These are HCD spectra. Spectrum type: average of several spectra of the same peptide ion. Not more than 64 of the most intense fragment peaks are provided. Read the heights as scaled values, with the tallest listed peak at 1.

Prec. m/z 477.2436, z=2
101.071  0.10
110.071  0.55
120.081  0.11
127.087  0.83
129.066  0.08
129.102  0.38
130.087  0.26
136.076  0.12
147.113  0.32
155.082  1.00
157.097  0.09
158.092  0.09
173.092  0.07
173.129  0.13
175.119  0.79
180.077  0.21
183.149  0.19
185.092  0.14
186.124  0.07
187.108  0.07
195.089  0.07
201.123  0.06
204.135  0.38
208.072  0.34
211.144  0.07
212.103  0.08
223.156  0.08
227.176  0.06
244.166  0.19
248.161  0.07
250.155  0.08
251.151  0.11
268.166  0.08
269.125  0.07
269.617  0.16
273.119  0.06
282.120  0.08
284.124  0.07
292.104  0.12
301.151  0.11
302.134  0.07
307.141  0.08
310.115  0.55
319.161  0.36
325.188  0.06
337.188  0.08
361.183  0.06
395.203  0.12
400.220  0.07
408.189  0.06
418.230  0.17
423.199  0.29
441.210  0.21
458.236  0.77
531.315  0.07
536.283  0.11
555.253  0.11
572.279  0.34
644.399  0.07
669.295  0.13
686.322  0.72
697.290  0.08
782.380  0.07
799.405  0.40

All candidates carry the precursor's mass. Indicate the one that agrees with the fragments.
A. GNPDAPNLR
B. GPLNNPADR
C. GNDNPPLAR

Answer: B
Matches (b and y ions) = 3 for A, 8 for B and 1 for C.

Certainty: 0.99
Assigned peaks:
- y1, 175.119
- y3, 361.183
- y4, 458.236
- y5, 572.279
- y6, 686.322
- y7, 799.405
- b2, 155.082
- b3, 268.166
- y1-NH3, 158.092
- y2-NH3, 273.119
- y4-NH3, 441.210
- y5-NH3, 555.253
- y6-NH3, 669.295
- y7-NH3, 782.380
- b3-H2O, 250.155
- a2, 127.087
- internal PL-CO, 183.149
- internal PL, 211.144
- internal NP, 212.103
- internal PAD, 284.124
- internal PLN, 325.188
- internal PLNNP, 536.283